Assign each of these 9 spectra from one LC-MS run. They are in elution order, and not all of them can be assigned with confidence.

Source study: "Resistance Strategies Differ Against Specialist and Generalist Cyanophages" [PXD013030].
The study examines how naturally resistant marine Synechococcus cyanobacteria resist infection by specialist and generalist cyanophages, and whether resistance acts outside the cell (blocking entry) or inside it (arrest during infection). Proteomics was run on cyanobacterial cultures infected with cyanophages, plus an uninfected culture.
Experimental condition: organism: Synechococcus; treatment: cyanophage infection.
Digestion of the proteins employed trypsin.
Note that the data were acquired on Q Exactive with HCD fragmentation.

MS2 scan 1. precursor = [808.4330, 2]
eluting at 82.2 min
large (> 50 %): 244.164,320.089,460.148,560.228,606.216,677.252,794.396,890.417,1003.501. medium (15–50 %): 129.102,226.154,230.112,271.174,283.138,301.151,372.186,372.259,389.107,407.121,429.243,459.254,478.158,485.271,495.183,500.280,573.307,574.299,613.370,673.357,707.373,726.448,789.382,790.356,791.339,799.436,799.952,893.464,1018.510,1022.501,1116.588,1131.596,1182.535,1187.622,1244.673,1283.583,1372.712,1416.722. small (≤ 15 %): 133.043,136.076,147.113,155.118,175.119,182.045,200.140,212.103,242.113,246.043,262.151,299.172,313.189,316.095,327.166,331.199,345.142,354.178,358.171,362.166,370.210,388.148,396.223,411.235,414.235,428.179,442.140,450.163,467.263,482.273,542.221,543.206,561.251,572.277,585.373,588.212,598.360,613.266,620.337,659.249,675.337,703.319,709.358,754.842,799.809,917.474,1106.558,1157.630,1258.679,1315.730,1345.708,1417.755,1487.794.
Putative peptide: AASAALITNTN[Deamidated]SQPKK (prob. 30%); alternatively AASAALITN[Deamidated]TNSQPKK (prob. 25%); alternatively AASAALITNTNSQ[Deamidated]PKK (prob. 20%); alternatively AASAALITN[Deamidated]TNSQKPK (prob. 10%)
Identified fragments (best match): 147.113 y1, 372.259 y3, 917.474 y8, 1018.510 y9, 1131.596 y10, 1244.673 y11, 1315.730 y12, 230.112 b3, 301.151 b4, 372.186 b5, 485.271 b6, 598.360 b7, 129.102 y1-H2O, 212.103 b3-H2O, 283.138 b4-H2O, 354.178 b5-H2O, 467.263 b6-H2O, 799.436 precursor-H2O++

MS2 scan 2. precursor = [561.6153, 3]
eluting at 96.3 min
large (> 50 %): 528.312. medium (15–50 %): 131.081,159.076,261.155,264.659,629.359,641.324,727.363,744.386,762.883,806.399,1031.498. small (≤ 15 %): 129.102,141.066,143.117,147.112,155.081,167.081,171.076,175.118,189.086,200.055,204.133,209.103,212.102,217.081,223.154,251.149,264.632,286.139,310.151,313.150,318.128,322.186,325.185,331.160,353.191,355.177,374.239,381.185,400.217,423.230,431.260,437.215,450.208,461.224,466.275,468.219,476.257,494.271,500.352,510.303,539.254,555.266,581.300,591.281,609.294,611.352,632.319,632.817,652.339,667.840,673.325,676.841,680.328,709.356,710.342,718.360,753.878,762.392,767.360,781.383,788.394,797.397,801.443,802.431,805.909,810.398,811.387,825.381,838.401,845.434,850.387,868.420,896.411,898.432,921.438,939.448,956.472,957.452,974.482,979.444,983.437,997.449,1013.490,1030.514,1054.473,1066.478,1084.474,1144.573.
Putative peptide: ASATAHIGETN[Deamidated]TPGLGGK (prob. 99%)
Modified residues: deamidation on N11 | Chemical formula: C70H115N21O27 | Matched intensity: 82%
Identified fragments: 147.112 y1, 204.133 y2, 261.155 y3, 131.081 y3++, 374.239 y4, 431.260 y5, 528.312 y6, 264.659 y6++, 629.359 y7, 744.386 y8, 845.434 y9, 974.482 y10, 1031.498 y11, 1144.573 y12, 641.324 y13++, 676.841 y14++, 727.363 y15++, 762.883 y16++, 806.399 y17++, 159.076 b2, 331.160 b4, 539.254 b6, 652.339 b7, 709.356 b8, 838.401 b9, 939.448 b10, 1054.473 b11, 129.102 y1-H2O, 611.352 y7-H2O, 956.472 y10-H2O, 957.452 y10-NH3, 1013.490 y11-H2O, 632.319 y13-H2O++, 667.840 y14-H2O++, 718.360 y15-H2O++, 753.878 y16-H2O++, 797.397 y17-H2O++, 141.066 b2-H2O, 212.102 b3-H2O, 313.150 b4-H2O, 921.438 b10-H2O, 461.224 b10-H2O++, 155.081 internal PG, 189.086 internal TN[Deamidated]-CO, 209.103 internal AH, 217.081 internal TN[Deamidated], 223.154 internal HI-CO, 251.149 internal HI, 310.151 internal TAH, 318.128 internal TN[Deamidated]T, 322.186 internal AHI, 325.185 internal PGLG, 381.185 internal ATAH, 423.230 internal TAHI, 437.215 internal HIGE

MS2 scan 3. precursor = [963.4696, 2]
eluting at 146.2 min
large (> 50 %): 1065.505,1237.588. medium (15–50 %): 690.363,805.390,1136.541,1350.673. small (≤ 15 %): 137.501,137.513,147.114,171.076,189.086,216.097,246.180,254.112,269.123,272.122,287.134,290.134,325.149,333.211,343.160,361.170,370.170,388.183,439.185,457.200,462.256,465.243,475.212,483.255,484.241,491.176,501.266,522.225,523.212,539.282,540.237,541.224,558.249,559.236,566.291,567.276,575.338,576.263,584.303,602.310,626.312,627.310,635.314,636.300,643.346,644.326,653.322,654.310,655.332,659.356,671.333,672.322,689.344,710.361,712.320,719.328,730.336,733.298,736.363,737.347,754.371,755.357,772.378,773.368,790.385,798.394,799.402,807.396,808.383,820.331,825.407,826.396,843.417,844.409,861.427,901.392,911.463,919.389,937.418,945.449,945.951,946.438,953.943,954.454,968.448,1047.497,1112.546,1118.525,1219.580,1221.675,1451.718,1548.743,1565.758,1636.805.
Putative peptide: STTANTLTAPYN[Deamidated]DLESVK (prob. 99%)
Modified residues: deamidation on N12 | Chemical formula: C82H132N20O33 | Matched intensity: 72%
Identified fragments: 147.114 y1, 246.180 y2, 333.211 y3, 462.256 y4, 575.338 y5, 690.363 y6, 805.390 y7, 968.448 y8, 1065.505 y9, 1136.541 y10, 1237.588 y11, 1350.673 y12, 1451.718 y13, 1565.758 y14, 1636.805 y15, 189.086 b2, 290.134 b3, 361.170 b4, 475.212 b5, 576.263 b6, 689.344 b7, 790.385 b8, 861.427 b9, 1047.497 y9-H2O, 1118.525 y10-H2O, 1219.580 y11-H2O, 1548.743 y14-NH3, 171.076 b2-H2O, 272.122 b3-H2O, 343.160 b4-H2O, 457.200 b5-H2O, 558.249 b6-H2O, 559.236 b6-NH3, 671.333 b7-H2O, 672.322 b7-NH3, 772.378 b8-H2O, 773.368 b8-NH3, 843.417 b9-H2O, 954.454 precursor-H2O++, 216.097 internal NT, 269.123 internal TAN-H2O, 287.134 internal TAN, 388.183 internal TTAN, 491.176 internal PYN[Deamidated]D, 733.298 internal PYN[Deamidated]DLE

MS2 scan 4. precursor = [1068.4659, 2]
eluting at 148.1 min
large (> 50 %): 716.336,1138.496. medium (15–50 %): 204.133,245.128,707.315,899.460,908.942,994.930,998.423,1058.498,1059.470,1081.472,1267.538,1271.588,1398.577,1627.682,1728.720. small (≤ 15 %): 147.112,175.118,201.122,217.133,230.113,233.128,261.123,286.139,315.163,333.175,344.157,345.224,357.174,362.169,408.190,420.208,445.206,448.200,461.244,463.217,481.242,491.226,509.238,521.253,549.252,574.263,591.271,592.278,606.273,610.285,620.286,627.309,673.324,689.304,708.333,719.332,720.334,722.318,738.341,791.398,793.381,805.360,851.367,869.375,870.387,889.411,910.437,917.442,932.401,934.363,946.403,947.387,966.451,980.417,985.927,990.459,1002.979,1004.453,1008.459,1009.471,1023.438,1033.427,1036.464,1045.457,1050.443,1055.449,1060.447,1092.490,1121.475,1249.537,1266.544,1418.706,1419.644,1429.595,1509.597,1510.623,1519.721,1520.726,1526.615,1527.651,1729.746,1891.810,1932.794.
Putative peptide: FPYTTQMEGPNYSAT[Formyl]SEGK (prob. 55%); alternatively FPYTTQMEGPNYSATS[Formyl]EGK (prob. 30%)
The fragments leave the site open.
Identified fragments (best match): 147.112 y1, 204.133 y2, 333.175 y3, 420.208 y4, 549.252 y5, 620.286 y6, 707.315 y7, 870.387 y8, 1081.472 y10, 1138.496 y11, 1267.538 y12, 1398.577 y13, 1526.615 y14, 1627.682 y15, 1728.720 y16, 1891.810 y17, 946.403 y17++, 994.930 y18++, 245.128 b2, 408.190 b3, 509.238 b4, 610.285 b5, 738.341 b6, 869.375 b7, 998.423 b8, 1055.449 b9, 1266.544 b11, 1429.595 b12, 1932.794 b17, 315.163 y3-H2O, 689.304 y7-H2O, 1121.475 y11-NH3, 1509.597 y14-NH3, 985.927 y18-H2O++, 491.226 b4-H2O, 592.278 b5-H2O, 720.334 b6-H2O, 851.367 b7-H2O, 980.417 b8-H2O, 217.133 a2, 481.242 a4, 1059.470 precursor-H2O++, 230.113 internal TQ, 233.128 internal PY-CO, 261.123 internal PY, 344.157 internal PYT-H2O, 362.169 internal PYT, 463.217 internal PYTT, 591.271 internal PYTTQ, 722.318 internal PYTTQM

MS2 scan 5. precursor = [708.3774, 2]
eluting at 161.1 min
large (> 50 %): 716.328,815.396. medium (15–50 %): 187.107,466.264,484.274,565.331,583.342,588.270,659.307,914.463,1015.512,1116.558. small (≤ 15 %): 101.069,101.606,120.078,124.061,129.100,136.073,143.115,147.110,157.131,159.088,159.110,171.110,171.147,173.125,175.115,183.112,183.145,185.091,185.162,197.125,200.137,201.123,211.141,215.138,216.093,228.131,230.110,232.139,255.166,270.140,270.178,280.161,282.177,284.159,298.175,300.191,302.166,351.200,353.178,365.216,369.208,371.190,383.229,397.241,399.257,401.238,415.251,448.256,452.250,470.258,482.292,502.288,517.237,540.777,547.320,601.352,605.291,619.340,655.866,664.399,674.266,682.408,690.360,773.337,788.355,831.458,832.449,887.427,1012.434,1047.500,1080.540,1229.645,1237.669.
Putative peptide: SVITTVVGAAD[Dehydrated]SASR (prob. 50%); alternatively SVITTVVGAADS[Dehydrated]ASR (prob. 20%); alternatively SVITTVVGAADSAS[Dehydrated]R (prob. 20%)
The fragments leave the site open.
Identified fragments (best match): 175.115 y1, 517.237 y5, 588.270 y6, 659.307 y7, 716.328 y8, 815.396 y9, 914.463 y10, 1015.512 y11, 1116.558 y12, 1229.645 y13, 187.107 b2, 300.191 b3, 401.238 b4, 502.288 b5, 601.352 b6, 282.177 b3-H2O, 383.229 b4-H2O, 484.274 b5-H2O, 583.342 b6-H2O, 682.408 b7-H2O, 159.110 a2, 183.112 internal TV-H2O, 201.123 internal TV, 215.138 internal IT, 228.131 internal VGA, 415.251 internal VITT

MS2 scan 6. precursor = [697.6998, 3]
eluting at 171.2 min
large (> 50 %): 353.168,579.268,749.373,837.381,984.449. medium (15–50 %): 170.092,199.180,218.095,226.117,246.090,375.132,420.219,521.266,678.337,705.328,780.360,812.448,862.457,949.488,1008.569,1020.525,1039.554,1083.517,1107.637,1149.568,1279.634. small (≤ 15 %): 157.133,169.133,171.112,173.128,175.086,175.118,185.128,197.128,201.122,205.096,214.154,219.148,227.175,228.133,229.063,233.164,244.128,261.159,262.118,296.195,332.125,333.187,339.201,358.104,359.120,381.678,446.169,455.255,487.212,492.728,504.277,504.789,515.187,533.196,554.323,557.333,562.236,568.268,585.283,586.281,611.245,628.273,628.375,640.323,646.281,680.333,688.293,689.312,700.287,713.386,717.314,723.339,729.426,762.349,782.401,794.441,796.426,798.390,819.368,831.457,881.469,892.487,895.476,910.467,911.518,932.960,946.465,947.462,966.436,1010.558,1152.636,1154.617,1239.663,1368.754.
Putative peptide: LIDQDKVPVVFGGW[Oxidation]TSASR (prob. 90%)
Modified residues: oxidation on W14 | Chemical formula: C94H147N25O29 | Matched intensity: 47%
Identified fragments: 175.118 y1, 333.187 y3, 420.219 y4, 521.266 y5, 723.339 y6, 780.360 y7, 837.381 y8, 984.449 y9, 492.728 y9++, 1083.517 y10, 1279.634 y12, 640.323 y12++, 932.960 y17++, 227.175 b2, 585.283 b5, 713.386 b6, 812.448 b7, 455.255 b8++, 1008.569 b9, 504.789 b9++, 1107.637 b10, 554.323 b10++, 1368.754 b13, 705.328 y6-H2O, 353.168 y6-H2O++, 762.349 y7-H2O, 381.678 y7-H2O++, 819.368 y8-H2O, 966.436 y9-H2O, 794.441 b7-H2O, 199.180 a2, 169.133 internal VP-CO, 197.128 internal VP, 205.096 internal FG, 244.128 internal DK, 262.118 internal FGG, 296.195 internal VPV, 359.120 internal DQD, 487.212 internal DQDK

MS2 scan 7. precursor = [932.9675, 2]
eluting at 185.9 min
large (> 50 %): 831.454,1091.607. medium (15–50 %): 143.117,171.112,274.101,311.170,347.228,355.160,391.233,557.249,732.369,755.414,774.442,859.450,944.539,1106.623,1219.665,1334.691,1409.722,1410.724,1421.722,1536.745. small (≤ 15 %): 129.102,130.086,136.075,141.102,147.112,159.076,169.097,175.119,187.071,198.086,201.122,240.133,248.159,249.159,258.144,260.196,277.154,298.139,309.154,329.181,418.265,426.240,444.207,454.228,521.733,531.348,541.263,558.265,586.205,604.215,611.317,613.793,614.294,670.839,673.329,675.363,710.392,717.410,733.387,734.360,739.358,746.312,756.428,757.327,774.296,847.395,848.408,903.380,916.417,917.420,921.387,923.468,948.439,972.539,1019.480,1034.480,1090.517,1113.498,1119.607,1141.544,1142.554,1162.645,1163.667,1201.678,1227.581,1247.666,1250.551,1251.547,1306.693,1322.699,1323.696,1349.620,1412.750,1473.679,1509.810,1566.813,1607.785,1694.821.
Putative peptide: AVSADSS[Formyl]GAFIGGGELASLK (prob. 60%); alternatively AVSADS[Formyl]SGAFIGGGELASLK (prob. 25%)
The fragments leave the site open.
Identified fragments (best match): 147.112 y1, 260.196 y2, 347.228 y3, 418.265 y4, 531.348 y5, 717.410 y7, 831.454 y9, 944.539 y10, 1091.607 y11, 1162.645 y12, 1219.665 y13, 1334.691 y14, 1421.722 y15, 1536.745 y16, 1607.785 y17, 1694.821 y18, 171.112 b2, 258.144 b3, 329.181 b4, 444.207 b5, 921.387 b10, 1034.480 b11, 129.102 y1-H2O, 130.086 y1-NH3, 756.428 y8-H2O, 240.133 b3-H2O, 311.170 b4-H2O, 903.380 b10-H2O, 143.117 a2, 159.076 internal SA, 187.071 internal AD, 201.122 internal SL, 274.101 internal SAD

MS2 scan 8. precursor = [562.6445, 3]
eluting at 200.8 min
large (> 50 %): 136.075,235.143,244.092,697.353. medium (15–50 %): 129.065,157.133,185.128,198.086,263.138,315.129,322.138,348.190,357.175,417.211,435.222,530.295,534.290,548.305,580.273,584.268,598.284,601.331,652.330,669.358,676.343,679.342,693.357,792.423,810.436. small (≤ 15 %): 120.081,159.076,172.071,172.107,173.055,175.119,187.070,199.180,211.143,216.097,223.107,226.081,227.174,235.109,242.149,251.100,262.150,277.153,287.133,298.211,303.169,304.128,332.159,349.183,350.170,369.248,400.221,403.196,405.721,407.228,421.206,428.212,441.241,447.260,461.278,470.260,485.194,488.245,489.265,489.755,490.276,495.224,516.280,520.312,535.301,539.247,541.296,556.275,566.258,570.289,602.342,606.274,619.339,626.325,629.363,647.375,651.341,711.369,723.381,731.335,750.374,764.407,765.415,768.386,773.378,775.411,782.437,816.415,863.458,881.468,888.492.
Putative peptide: VQAAGAQAVLVGEALMR selected as M+2 (prob. 70%)
Identified fragments: 175.119 y1, 490.276 y4, 676.343 y6, 775.411 y7, 888.492 y8, 629.363 y12++, 626.325 b7, 697.353 b8, 679.342 b8-H2O

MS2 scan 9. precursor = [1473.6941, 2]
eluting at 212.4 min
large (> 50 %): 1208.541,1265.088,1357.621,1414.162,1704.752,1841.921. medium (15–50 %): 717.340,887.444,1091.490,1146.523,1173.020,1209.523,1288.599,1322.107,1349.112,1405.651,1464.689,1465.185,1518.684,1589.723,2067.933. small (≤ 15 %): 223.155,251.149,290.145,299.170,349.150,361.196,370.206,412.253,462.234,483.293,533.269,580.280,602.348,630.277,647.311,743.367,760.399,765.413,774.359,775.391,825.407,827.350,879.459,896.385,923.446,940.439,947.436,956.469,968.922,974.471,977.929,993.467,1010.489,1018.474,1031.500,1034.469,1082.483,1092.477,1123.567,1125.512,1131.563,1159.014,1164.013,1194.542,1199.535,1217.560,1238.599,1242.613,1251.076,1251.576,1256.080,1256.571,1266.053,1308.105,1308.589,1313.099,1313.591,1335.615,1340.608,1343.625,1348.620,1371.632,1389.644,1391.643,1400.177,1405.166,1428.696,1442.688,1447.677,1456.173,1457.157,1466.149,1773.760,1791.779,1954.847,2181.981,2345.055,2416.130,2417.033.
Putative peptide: HIQSNHGLSGDAATEAN[Deamidated]SYINYAINALT (prob. 99%)
Modified residues: deamidation on N17 | Chemical formula: C126H192N36O46 | Matched intensity: 75%
Identified fragments: 602.348 y6, 765.413 y7, 879.459 y8, 1428.696 y13, 1348.620 y26++, 1405.166 y27++, 251.149 b2, 580.280 b5, 717.340 b6, 774.359 b7, 887.444 b8, 974.471 b9, 1031.500 b10, 1146.523 b11, 1217.560 b12, 1288.599 b13, 1389.644 b14, 1518.684 b15, 1589.723 b16, 1704.752 b17, 1791.779 b18, 896.385 b18++, 1954.847 b19, 977.929 b19++, 2067.933 b20, 1034.469 b20++, 2181.981 b21, 1091.490 b21++, 2345.055 b22, 1173.020 b22++, 1208.541 b23++, 1265.088 b24++, 1322.107 b25++, 1357.621 b26++, 1414.162 b27++, 361.196 b3-H2O, 956.469 b9-H2O, 1371.632 b14-H2O, 1773.760 b18-H2O, 968.922 b19-H2O++, 1082.483 b21-H2O++, 1164.013 b22-H2O++, 1256.080 b24-H2O++, 1256.571 b24-NH3++, 1313.099 b25-H2O++, 1313.591 b25-NH3++, 1349.112 b26-NH3++, 1405.651 b27-NH3++, 223.155 a2, 1464.689 precursor-H2O++, 1465.185 precursor-NH3++, 299.170 internal AIN, 349.150 internal NYA, 370.206 internal AINA, 412.253 internal INAL, 462.234 internal INYA